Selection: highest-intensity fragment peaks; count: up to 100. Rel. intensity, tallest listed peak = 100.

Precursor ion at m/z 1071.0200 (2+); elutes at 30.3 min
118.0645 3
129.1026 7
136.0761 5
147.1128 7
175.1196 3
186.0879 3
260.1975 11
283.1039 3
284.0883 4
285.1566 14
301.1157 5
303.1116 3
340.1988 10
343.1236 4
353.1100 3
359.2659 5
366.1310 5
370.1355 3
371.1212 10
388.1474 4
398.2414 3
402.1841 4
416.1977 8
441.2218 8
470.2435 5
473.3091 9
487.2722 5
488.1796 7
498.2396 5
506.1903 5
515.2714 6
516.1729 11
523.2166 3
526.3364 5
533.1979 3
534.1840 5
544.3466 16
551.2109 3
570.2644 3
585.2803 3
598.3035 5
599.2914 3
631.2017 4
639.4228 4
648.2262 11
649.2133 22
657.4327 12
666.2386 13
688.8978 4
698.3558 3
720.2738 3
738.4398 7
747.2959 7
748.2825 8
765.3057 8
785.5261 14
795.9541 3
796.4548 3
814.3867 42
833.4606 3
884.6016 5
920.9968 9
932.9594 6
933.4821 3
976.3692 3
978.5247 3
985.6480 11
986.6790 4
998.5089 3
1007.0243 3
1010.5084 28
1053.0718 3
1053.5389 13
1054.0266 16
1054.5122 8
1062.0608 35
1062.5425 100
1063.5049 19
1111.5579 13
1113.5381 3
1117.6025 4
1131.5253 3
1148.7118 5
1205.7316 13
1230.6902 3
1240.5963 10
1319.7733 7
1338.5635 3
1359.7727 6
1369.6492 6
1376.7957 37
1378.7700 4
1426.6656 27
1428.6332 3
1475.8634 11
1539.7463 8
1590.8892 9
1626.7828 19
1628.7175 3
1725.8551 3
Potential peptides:
1. LGNMVSLGEETPVPFEHER, 0.99
Modifications: none
Chemical formula: C93H145N25O31S
Bond coverage: 13 of 18
From protein: DUF22 domain-containing protein (MMP1047, Q6LYE4)
Location: 73-91
Taxon: Methanococcus maripaludis
Measured neutral mass: 2140.025 Da
Stretches of unproven order: L1-N3, P12-V13, P14-F15, H17-E18
Assignments: 175.1196 y(1), 285.1566 b(3), 303.1116 int. GNM, 402.1841 int. GNMV, 416.1977 b(4), 441.2218 y(3), 487.2722 a(5), 498.2396 b(5)-NH3, 515.2714 b(5), 570.2644 y(4), 698.3558 b(7)-NH3, 814.3867 y(6), 1010.5084 y(8), 1111.5579 y(9), 1113.5381 b(11)-H2O, 1240.5963 y(10), 1369.6492 y(11), 1426.6656 y(12), 1539.7463 y(13), 1626.7828 y(14), 1725.8551 y(15)
Likely also present: QGDSYDVGNGYTVKIANVLK (2+), giving 147.1128 y(1), 186.0879 b(2), 260.1975 y(2), 301.1157 b(3), 359.2659 y(3), 388.1474 b(4), 473.3091 y(4), 544.3466 y(5), 551.2109 b(5), 657.4327 y(6), 666.2386 b(6), 765.3057 b(7), 785.5261 y(7), 884.6016 y(8), 985.6480 y(9), 1148.7118 y(10), 1205.7316 y(11), 1319.7733 y(12), 1376.7957 y(13), 1475.8634 y(14), 1590.8892 y(15)

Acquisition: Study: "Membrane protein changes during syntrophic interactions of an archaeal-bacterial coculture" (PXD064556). The study's record names Nitratidesulfovibrio vulgaris str. Hildenborough and Methanococcus maripaludis S2. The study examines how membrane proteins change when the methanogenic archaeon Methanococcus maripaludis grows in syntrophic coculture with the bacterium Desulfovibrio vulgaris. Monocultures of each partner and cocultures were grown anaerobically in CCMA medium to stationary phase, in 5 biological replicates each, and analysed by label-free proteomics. Sample conditions: treatment: monoculture; material: whole cells; medium: CCMA medium, anaerobic, 37 °C; time: stationary phase. The proteins had been digested by trypsin. These are HCD spectra acquired on Orbitrap Exploris 480.